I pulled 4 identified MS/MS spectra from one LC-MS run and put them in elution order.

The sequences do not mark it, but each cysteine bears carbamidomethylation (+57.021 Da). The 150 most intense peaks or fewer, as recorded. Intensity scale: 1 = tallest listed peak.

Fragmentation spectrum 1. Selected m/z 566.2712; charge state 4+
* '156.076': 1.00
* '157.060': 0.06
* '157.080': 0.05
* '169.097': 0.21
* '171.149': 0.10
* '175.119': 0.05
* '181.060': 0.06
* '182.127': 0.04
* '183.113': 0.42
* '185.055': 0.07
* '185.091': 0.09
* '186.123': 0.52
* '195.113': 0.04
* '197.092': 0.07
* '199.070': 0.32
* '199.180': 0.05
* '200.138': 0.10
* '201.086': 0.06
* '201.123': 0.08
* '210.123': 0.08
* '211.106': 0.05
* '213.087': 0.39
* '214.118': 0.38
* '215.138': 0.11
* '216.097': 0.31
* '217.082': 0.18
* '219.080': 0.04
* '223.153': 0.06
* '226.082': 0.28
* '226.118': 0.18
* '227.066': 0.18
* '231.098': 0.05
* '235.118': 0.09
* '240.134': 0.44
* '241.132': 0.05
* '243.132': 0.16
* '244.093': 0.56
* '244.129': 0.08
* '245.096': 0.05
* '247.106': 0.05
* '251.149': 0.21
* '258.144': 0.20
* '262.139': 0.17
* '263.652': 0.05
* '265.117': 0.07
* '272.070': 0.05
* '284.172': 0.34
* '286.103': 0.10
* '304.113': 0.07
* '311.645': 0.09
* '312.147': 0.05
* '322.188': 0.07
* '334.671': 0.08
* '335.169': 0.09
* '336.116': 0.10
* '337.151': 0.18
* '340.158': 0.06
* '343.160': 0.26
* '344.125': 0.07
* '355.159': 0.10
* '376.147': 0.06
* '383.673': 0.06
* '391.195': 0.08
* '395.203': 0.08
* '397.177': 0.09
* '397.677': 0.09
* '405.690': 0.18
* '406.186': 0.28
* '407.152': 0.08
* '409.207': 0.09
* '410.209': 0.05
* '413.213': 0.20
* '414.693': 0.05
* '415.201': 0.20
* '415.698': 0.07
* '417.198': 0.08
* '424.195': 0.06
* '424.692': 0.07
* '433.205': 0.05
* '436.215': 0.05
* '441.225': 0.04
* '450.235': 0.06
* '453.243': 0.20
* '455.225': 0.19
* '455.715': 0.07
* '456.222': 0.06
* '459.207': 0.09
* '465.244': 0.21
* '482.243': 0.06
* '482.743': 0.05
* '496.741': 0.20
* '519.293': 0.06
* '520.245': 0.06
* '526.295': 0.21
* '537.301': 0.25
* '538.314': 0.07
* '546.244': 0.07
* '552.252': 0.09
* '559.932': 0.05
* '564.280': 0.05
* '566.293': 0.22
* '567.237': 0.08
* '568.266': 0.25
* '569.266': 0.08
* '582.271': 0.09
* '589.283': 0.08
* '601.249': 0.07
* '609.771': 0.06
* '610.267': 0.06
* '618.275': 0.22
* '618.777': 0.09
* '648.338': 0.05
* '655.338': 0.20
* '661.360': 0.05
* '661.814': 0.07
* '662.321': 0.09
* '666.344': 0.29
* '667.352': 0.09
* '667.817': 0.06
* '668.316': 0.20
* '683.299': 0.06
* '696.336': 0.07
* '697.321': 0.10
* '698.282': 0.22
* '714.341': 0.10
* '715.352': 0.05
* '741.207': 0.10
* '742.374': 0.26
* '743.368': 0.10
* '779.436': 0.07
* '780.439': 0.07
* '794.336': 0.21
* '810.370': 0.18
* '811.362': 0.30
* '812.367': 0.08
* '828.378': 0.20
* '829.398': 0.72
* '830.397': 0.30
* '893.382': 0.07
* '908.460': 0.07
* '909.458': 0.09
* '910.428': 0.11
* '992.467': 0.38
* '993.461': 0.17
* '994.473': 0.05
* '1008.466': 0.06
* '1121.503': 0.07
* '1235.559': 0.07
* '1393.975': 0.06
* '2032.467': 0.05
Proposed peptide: QVKDNENVVNEYSSELEKH selected as M+1
Certainty: fairly high, 90%
Close rivals: n/a
Source protein: Fibrinogen beta chain (FGB, P02675); Location: 161-179; Observed mass: 2261.056 Da (M+1 peak)
Fragment matches:
156.076 → y1
284.172 → y2
413.213 → y3
526.295 → y4
263.652 → y4^2
655.338 → y5
742.374 → y6
829.398 → y7
415.201 → y7^2
992.467 → y8
496.741 → y8^2
1121.503 → y9
1235.559 → y10
618.275 → y10^2
667.817 → y11^2
714.341 → b6
828.378 → b7
414.693 → b7^2
395.203 → y3-H2O
552.252 → y9-H2O^2
609.771 → y10-NH3^2
1008.466 → y17-H2O^2
210.123 → b2-H2O
211.106 → b2-NH3
453.243 → b4-H2O
568.266 → b5-NH3
696.336 → b6-H2O
697.321 → b6-NH3
810.370 → b7-H2O
811.362 → b7-NH3
405.690 → b7-H2O^2
406.186 → b7-NH3^2
909.458 → b8-H2O
910.428 → b8-NH3
455.225 → b8-H2O^2
455.715 → b8-NH3^2
200.138 → a2
286.103 → int. SSE-H2O
304.113 → int. SSE
343.160 → int. ENV
407.152 → int. NEY
417.198 → int. SSEL
459.207 → int. SELE
157.080 → y1 isotope
569.266 → b5-NH3 isotope
618.777 → y10^2 isotope
668.316 → y11^2 isotope
812.367 → b7-NH3 isotope
830.397 → y7 isotope

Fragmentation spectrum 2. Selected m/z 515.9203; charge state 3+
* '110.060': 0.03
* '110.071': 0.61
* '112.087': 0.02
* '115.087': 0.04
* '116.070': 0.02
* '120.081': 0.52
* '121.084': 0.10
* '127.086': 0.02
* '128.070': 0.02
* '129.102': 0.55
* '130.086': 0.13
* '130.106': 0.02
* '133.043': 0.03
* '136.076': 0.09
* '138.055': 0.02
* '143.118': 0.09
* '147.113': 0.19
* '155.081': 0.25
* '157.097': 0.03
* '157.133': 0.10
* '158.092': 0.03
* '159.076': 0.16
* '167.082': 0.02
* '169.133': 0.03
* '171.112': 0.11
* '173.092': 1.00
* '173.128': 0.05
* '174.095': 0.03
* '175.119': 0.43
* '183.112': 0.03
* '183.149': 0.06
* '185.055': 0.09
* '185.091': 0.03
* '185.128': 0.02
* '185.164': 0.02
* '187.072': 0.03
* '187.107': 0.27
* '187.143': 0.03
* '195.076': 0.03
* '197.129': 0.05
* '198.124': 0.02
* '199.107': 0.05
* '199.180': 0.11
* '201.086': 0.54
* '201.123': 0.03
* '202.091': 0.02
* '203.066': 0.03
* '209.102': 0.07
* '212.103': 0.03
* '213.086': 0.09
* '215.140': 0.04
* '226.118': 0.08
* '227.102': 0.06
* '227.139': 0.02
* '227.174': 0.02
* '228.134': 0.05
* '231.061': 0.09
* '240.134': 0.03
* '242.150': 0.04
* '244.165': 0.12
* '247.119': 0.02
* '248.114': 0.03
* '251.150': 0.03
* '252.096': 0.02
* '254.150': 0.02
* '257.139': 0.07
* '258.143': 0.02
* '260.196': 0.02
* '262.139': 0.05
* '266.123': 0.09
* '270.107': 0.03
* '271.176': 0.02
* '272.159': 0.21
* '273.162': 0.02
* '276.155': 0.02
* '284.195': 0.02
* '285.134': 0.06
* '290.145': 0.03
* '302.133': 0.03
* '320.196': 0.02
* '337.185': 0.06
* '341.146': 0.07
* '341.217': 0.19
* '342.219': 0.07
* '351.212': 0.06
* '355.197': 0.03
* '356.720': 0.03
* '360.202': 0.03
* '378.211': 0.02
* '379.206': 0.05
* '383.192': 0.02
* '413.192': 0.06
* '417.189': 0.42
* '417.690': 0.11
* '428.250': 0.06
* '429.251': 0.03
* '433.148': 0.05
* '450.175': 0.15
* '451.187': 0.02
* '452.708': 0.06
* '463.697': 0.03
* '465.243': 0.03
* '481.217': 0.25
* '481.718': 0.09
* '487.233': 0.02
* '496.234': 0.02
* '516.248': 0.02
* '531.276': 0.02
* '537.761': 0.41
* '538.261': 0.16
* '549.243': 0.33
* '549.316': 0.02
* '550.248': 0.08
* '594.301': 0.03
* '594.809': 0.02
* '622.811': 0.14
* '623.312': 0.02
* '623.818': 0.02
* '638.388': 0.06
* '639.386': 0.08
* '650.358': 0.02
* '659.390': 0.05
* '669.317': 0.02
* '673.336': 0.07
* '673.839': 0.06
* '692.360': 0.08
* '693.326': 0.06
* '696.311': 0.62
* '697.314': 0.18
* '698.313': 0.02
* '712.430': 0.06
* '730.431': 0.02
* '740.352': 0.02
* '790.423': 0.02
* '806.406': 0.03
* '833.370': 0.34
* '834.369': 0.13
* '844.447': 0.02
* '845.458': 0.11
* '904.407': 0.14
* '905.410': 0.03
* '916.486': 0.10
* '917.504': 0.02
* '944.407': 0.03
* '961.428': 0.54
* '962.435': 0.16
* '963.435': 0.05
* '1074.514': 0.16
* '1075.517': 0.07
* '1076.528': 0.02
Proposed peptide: AETGLLGAHFVCDR
Certainty: high, 99%
Close rivals: n/a
Precursor mass error: -1.0 ppm; Source protein: Cytochrome b-c1 complex subunit 1, mitochondrial (UQCRC1, P31930); Location: 349-362; Observed mass: 1544.739 Da
Fragment matches:
175.119 → y1
290.145 → y2
450.175 → y3
549.243 → y4
696.311 → y5
833.370 → y6
417.189 → y6^2
904.407 → y7
452.708 → y7^2
961.428 → y8
481.217 → y8^2
1074.514 → y9
537.761 → y9^2
594.301 → y10^2
622.811 → y11^2
673.336 → y12^2
201.086 → b2
302.133 → b3
158.092 → y1-NH3
433.148 → y3-NH3
266.123 → y4-H2O^2
944.407 → y8-NH3
341.146 → b4-H2O
173.092 → a2
143.118 → int. GL-CO
159.076 → int. TG
171.112 → int. GL
199.180 → int. LL-CO
209.102 → int. AH
227.174 → int. LL
242.150 → int. LGA
254.150 → int. TGL-H2O
257.139 → int. HF-CO
272.159 → int. TGL
284.195 → int. GLL
285.134 → int. HF
341.217 → int. GLLG
379.206 → int. LGAH
413.192 → int. GAHF
110.071 → immonium H
112.087 → immonium R-NH3
120.081 → immonium F
133.043 → immonium C(cam)
121.084 → immonium F isotope
174.095 → a2 isotope
202.091 → b2 isotope
258.143 → int. HF-CO isotope
273.162 → int. TGL isotope
342.219 → int. GLLG isotope
417.690 → y6^2 isotope
481.718 → y8^2 isotope
538.261 → y9^2 isotope
550.248 → y4 isotope
623.312 → y11^2 isotope
623.818 → y11^2 2nd isotope
673.839 → y12^2 isotope
697.314 → y5 isotope
698.313 → y5 2nd isotope
834.369 → y6 isotope
905.410 → y7 isotope
962.435 → y8 isotope
963.435 → y8 2nd isotope
1075.517 → y9 isotope
1076.528 → y9 2nd isotope

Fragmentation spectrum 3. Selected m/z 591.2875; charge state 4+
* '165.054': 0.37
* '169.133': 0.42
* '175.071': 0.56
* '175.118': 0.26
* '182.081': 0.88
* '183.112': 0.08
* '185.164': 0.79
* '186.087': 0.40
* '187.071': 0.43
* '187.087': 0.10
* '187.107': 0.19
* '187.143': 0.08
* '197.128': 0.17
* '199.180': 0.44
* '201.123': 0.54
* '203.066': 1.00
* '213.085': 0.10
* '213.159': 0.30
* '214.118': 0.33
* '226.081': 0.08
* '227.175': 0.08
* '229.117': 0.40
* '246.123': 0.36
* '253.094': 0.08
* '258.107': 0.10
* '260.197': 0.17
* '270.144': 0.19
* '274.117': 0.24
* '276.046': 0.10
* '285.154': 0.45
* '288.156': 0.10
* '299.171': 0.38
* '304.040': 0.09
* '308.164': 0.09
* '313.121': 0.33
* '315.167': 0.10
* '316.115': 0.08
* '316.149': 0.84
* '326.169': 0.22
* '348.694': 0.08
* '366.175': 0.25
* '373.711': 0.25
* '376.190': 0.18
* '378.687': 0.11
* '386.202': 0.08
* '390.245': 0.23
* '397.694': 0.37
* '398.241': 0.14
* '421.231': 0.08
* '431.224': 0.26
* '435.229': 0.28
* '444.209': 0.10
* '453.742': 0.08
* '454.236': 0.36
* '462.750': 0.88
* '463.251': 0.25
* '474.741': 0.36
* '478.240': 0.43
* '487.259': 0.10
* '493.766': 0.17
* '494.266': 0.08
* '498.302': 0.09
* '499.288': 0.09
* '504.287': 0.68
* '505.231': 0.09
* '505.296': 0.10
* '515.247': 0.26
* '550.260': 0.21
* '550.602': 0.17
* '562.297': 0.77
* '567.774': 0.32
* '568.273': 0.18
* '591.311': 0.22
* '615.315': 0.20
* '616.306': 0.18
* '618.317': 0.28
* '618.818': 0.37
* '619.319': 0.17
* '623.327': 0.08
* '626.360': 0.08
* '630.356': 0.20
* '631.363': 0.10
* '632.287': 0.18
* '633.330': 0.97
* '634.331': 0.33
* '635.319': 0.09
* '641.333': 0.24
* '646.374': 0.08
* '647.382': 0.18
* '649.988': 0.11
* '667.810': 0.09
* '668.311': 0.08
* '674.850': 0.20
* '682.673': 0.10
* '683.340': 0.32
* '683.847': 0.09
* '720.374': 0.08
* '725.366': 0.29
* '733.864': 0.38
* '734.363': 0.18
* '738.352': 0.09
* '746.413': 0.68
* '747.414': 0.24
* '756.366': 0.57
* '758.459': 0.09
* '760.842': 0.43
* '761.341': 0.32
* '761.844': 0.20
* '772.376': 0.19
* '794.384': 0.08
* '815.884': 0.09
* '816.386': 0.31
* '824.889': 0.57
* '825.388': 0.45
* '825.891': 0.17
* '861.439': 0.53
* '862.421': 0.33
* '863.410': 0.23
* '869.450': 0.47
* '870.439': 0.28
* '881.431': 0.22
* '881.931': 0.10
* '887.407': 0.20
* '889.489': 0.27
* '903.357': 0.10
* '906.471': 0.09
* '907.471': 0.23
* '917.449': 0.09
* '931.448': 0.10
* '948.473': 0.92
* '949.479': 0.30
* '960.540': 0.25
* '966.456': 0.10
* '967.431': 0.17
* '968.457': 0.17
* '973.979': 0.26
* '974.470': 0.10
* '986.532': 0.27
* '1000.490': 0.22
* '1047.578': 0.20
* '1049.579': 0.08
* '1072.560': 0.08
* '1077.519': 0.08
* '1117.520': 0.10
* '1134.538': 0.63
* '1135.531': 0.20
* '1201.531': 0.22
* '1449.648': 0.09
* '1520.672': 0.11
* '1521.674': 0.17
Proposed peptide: SDLVN[Deamidated]AIKADAEGESDLENSRK
Certainty: fairly high, 90%
Close rivals: SDLVNAIKADAEGESDLENSRK selected as M+1 (very low, 10%)
The extra dalton could be deamidation or an isotope peak.
Precursor mass error: -3.7 ppm; Source protein: Talin-1 (TLN1, Q9Y490); Location: 834-855; Observed mass: 2361.121 Da
Fragment matches for the first candidate:
390.245 → y3
504.287 → y4
633.330 → y5
746.413 → y6
373.711 → y6^2
861.439 → y7
431.224 → y7^2
948.473 → y8
474.741 → y8^2
1077.519 → y9
1134.538 → y10
567.774 → y10^2
632.287 → y11^2
667.810 → y12^2
1449.648 → y13
1520.672 → y14
760.842 → y14^2
824.889 → y15^2
550.260 → y15^3
881.431 → y16^2
203.066 → b2
316.149 → b3
487.259 → y4-NH3
615.315 → y5-H2O
616.306 → y5-NH3
308.164 → y5-H2O^2
931.448 → y8-NH3
815.884 → y15-H2O^2
175.071 → a2
288.156 → a3
258.107 → int. ADA
315.167 → int. KAD
316.115 → int. DAE
386.202 → int. KADA
444.209 → int. LENS
505.296 → y4 isotope
568.273 → y10^2 isotope
634.331 → y5 isotope
668.311 → y12^2 isotope
747.414 → y6 isotope
761.341 → y14^2 isotope
761.844 → y14^2 2nd isotope
825.388 → y15^2 isotope
825.891 → y15^2 2nd isotope
881.931 → y16^2 isotope
949.479 → y8 isotope
1521.674 → y14 isotope

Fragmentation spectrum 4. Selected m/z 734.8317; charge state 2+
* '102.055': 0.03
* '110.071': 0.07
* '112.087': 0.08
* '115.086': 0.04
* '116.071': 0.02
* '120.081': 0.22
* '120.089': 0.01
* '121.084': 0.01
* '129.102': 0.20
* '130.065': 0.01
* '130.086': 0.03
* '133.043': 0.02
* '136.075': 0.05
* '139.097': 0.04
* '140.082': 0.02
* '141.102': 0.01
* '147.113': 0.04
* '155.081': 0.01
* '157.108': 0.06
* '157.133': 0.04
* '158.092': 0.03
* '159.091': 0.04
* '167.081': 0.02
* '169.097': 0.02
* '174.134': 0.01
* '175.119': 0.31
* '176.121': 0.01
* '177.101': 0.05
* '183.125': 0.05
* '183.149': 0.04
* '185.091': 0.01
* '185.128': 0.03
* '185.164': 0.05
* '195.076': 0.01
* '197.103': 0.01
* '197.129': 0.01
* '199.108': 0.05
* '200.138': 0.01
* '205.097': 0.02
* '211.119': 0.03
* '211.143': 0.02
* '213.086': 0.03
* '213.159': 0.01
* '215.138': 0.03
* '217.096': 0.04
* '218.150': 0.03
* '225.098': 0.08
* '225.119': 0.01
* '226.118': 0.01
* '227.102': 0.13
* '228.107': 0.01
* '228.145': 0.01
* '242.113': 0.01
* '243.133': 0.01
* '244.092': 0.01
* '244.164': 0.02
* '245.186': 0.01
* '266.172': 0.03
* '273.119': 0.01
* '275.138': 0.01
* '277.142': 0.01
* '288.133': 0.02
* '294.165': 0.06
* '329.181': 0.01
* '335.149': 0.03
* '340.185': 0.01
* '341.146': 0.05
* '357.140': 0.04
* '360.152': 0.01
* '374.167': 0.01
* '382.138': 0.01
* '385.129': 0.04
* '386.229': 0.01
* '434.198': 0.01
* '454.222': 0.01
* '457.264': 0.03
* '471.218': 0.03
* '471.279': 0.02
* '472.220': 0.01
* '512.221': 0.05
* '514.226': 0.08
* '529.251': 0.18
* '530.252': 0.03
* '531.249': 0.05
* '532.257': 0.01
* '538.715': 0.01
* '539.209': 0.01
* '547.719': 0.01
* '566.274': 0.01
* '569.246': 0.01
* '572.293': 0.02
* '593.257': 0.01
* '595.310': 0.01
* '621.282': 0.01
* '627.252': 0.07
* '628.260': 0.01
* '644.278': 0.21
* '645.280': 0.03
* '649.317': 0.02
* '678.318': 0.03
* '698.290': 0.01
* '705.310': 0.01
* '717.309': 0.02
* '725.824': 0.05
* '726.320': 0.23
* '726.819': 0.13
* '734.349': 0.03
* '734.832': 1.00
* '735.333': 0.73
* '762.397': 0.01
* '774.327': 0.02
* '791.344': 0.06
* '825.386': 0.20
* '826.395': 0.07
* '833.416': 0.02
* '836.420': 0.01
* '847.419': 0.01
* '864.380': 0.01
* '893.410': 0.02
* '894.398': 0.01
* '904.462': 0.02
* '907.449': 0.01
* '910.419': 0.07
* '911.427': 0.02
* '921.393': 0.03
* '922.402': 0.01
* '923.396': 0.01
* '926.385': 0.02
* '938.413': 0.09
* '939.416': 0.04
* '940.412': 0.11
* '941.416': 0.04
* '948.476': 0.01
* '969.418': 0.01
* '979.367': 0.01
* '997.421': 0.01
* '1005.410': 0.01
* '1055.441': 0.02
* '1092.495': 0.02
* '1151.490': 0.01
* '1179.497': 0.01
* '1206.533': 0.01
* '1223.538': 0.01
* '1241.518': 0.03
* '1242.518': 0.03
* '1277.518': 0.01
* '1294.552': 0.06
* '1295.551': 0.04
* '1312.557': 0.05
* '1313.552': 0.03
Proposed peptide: RAWDDFFPGSDR
Certainty: high, 99%
Close rivals: n/a
Precursor mass error: -2.9 ppm; Source protein: PRA1 family protein 3 (ARL6IP5, O75915); Location: 9-20; Observed mass: 1467.649 Da
Fragment matches:
175.119 → y1
434.198 → y4
531.249 → y5
678.318 → y6
825.386 → y7
940.412 → y8
1055.441 → y9
1241.518 → y10
1312.557 → y11
228.145 → b2
529.251 → b4
644.278 → b5
791.344 → b6
938.413 → b7
1092.495 → b9
1294.552 → b11
157.108 → y1-H2O
158.092 → y1-NH3
273.119 → y2-NH3
360.152 → y3-NH3
514.226 → y5-NH3
211.119 → b2-NH3
512.221 → b4-NH3
627.252 → b5-NH3
921.393 → b7-NH3
1277.518 → b11-NH3
386.229 → a3
910.419 → a7
725.824 → parent-H2O^2
726.320 → parent-NH3^2
734.832 → parent^2
155.081 → int. PG
242.113 → int. PGS
357.140 → int. PGSD
112.087 → immonium R-NH3
120.081 → immonium F
159.091 → immonium W
121.084 → immonium F isotope
176.121 → y1 isotope
530.252 → b4 isotope
532.257 → y5 isotope
628.260 → b5-NH3 isotope
645.280 → b5 isotope
726.819 → parent-NH3^2 isotope
735.333 → parent^2 isotope
826.395 → y7 isotope
911.427 → a7 isotope
922.402 → b7-NH3 isotope
939.416 → b7 isotope
941.416 → y8 isotope
1242.518 → y10 isotope
1295.551 → b11 isotope
1313.552 → y11 isotope

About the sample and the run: Sampled organism(s): Homo sapiens. Frag. method: HCD.